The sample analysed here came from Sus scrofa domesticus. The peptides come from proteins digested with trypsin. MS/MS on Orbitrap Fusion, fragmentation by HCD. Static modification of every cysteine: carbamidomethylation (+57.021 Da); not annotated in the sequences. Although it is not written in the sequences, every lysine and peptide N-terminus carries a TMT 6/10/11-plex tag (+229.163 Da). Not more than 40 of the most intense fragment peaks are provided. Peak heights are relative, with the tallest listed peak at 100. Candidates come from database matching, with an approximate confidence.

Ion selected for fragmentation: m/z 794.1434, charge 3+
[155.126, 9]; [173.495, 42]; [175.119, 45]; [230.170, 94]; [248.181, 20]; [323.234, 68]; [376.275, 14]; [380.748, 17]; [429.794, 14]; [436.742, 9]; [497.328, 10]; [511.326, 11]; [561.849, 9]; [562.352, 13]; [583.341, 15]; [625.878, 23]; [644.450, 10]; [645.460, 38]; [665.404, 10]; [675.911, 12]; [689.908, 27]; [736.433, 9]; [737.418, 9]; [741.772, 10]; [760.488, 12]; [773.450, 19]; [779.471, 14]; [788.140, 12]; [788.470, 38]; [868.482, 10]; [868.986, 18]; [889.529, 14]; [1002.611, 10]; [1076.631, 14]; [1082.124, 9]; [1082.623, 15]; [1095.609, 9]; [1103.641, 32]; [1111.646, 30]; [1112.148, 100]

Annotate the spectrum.
175.119 [y1] | 645.460 [y3] | 323.234 [y3++] | 760.488 [y4] | 380.748 [y4++] | 889.529 [y5] | 1002.611 [y6] | 868.986 [y12++] | 644.450 [b2] | 429.794 [b4++] | 511.326 [b5++] | 561.849 [b6++] | 625.878 [b7++] | 689.908 [b8++] | 868.482 [b11++] | 788.140 [prec-H2O+++] | 788.470 [prec-NH3+++] | 230.170 [intact tag]

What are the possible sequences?
GKLTYTQQLEDLKR
Probability correct: 0.99

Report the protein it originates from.
Myosin-7 (MYH7, P79293), residues 1304 to 1317 (other genes whose proteins hold it: 15).

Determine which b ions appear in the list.
b2, b4, b5, b6, b7, b8 and b11.

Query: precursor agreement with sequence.
Calculation gives m/z 794.1438, hence an error of -0.4 ppm.